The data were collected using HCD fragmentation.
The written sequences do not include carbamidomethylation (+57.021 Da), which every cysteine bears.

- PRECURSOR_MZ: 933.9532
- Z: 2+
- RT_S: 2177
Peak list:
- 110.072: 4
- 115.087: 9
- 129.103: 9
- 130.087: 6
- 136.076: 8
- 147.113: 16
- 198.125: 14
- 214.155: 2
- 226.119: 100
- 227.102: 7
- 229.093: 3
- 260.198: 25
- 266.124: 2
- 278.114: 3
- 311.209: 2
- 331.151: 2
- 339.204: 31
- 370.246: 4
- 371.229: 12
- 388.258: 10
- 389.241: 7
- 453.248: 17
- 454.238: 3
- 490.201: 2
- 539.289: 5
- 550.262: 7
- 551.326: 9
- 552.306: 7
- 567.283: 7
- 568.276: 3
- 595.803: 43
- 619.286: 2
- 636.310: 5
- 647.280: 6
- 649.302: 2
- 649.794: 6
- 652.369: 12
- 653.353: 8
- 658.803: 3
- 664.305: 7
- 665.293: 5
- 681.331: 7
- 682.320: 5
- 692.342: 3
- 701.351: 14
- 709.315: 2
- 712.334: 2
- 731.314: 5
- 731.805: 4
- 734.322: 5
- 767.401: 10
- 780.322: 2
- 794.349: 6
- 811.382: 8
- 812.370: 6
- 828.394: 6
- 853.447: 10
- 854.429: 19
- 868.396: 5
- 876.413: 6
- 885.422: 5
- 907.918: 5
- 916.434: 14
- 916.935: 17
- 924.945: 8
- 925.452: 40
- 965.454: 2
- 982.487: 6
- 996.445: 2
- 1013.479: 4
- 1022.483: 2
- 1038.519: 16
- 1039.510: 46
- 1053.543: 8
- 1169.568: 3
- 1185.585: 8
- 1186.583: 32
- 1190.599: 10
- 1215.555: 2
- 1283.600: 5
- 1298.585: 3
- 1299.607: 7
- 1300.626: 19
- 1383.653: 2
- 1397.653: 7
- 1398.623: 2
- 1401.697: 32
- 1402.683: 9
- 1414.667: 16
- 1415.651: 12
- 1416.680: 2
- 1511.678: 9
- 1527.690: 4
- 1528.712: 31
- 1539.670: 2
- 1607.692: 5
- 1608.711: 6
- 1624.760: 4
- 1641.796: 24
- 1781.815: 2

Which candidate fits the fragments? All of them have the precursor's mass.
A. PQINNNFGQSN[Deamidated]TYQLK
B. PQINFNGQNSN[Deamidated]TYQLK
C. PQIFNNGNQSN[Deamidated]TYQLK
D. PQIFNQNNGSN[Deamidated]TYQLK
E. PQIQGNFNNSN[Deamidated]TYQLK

Choose A, PQINNNFGQSN[Deamidated]TYQLK.

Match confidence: very likely
Matched peaks:
129.103  y1-H2O
130.087  y1-NH3
136.076  Imm-Y
147.113  y1
198.125  a2
226.119  b2
229.093  int. NN
260.198  y2
311.209  a3
339.204  b3
370.246  y3-H2O
371.229  y3-NH3
388.258  y3
453.248  b4
550.262  b5-NH3
551.326  y4
652.369  y5
664.305  b6-NH3
681.331  b6
767.401  y6
811.382  b7-NH3
828.394  b7
854.429  y7
868.396  b8-NH3
885.422  b8
924.945  prec-H2O 2+
925.452  prec-NH3 2+
965.454  y8-NH3
982.487  y8
1013.479  b9
1022.483  y9-NH3
1039.510  y9
1186.583  y10
1215.555  b11
1283.600  y11-NH3
1298.585  b12-H2O
1300.626  y11
1397.653  y12-NH3
1414.667  y12
1511.678  y13-NH3
1528.712  y13
1624.760  y14-NH3
1641.796  y14